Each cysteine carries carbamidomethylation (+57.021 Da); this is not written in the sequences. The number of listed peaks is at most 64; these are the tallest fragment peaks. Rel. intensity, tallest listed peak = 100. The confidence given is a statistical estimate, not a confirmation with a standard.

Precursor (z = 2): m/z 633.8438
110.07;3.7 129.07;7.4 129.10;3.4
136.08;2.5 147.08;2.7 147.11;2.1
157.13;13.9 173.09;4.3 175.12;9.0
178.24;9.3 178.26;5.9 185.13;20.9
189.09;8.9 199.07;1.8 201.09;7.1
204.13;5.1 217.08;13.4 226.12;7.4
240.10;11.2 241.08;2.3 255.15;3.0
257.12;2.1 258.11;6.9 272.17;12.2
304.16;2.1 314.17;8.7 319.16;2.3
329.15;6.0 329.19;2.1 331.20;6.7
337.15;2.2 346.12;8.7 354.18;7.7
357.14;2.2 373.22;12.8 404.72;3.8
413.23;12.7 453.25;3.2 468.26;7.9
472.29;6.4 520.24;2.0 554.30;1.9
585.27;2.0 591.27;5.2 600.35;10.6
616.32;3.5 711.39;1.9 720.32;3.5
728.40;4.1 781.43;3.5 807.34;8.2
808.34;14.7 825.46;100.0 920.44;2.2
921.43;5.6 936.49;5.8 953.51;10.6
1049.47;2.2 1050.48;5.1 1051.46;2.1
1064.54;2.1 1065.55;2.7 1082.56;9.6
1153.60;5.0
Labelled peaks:
825.46,y7
185.13,b2
157.13,a2
373.22,y3
413.23,y7^2
272.17,y2
240.10,internal-EQ-18
953.51,y8
600.35,y5
1082.56,y9
175.12,y1
314.17,b3
468.26,y8-18^2
354.18,internal-QPQ
226.12,internal-QP
201.09,internal-AE
258.11,internal-EQ
472.29,y4
329.15,internal-AEQ
936.49,y8-17
1153.60,y10
173.09,internal-AE-28
728.40,y6
404.72,y7-17^2
453.25,internal-PQQV
255.15,y2-17
257.12,internal-QQ
554.30,internal-PQQVT
Match: IAEQPQQVTPR
Estimated probability: 99%
Mods: none
Precursor error: +0.2 ppm
Share of listed intensity explained: 66%
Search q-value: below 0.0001
Species: Moorella thermoacetica
Measured neutral mass: 1265.673 Da

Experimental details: Source species: Moorella thermoacetica ATCC 39073. Experimental condition: strain: ATCC 39073. The protease here was trypsin. Peptides were fragmented with HCD and the spectra were recorded on Orbitrap Fusion Lumos.